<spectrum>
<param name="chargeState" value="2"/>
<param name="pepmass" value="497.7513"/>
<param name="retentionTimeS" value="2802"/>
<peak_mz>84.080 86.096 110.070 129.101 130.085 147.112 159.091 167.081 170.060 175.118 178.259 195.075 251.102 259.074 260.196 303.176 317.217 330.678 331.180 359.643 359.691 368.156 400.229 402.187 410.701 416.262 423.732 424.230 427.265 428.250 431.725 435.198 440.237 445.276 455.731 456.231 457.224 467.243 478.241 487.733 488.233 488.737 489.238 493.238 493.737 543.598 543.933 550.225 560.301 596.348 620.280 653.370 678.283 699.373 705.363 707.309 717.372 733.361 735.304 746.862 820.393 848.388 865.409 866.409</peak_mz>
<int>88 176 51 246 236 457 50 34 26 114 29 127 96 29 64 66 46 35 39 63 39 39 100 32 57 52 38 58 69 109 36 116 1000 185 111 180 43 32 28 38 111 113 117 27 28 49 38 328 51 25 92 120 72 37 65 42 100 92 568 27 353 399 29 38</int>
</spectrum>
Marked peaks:
147.112  y1 +K
260.196  y2 +I
317.217  y3 +G
445.276  y4 +Q
560.301  y5 +D
440.237  y7^2 +YR
435.198  b3 +DYR
550.225  b4 +D
678.283  b5 +Q
735.304  b6 +G
368.156  b6^2
848.388  b7 +I
129.101  y1-18
130.085  y1-17
427.265  y4-18
428.250  y4-17
699.373  y6-17
431.725  y7-17^2
359.643  b6-17^2
251.102  a2
707.309  a6
820.393  a7
489.238  precursor-17^2
84.080  immonium K-17
86.096  immonium L/I
Sequence: DYRDQGIK
Match confidence: 99%
Mods: none
Chemical formula: C42H67N13O15
Calculated monoisotopic mass: 993.4880 Da
Precursor mass error: +0.1 ppm
Share of listed intensity explained: 68%
Precursor neutral mass: 993.488 Da
Order not shown by the fragments: Y2-R3

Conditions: Conditions of this sample: organism: Saccharomyces cerevisiae. The enzyme used for digestion was trypsin. The technique used to fragment the peptides was HCD.